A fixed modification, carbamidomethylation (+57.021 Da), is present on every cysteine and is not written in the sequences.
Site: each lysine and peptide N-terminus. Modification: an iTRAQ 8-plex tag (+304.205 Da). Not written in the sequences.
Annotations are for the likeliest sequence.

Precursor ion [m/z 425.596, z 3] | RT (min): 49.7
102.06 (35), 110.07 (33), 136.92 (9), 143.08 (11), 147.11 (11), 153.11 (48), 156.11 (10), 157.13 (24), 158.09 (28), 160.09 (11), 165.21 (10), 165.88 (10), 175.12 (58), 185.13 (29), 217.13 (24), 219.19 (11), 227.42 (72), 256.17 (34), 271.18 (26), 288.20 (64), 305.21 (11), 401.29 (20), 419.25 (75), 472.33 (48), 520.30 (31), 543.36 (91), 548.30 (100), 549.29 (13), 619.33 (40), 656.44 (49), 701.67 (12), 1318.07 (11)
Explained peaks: b2 at 548.30, y5 at 543.36, b1 at 419.25, y2 at 288.20, y1 at 175.12, y6 at 656.44, y4 at 472.33, b3 at 619.33, imm(E) at 102.06, ALA internal at 256.17, a2 at 520.30, AL internal at 185.13, y1-NH3 at 158.09, y2-NH3 at 271.18, AL-CO internal at 157.13, y3 at 401.29, AA internal at 143.08
Peptide call: NEALAALLR 0.99
Explained intensity: 72%
Cleavages seen: 8 of 8
Neutral mass: 1273.766 Da

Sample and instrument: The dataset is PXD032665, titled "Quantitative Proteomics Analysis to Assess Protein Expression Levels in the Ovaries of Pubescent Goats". Sample species: Capra hircus. Protease for the digest: trypsin. Which instrument? Q Exactive HF.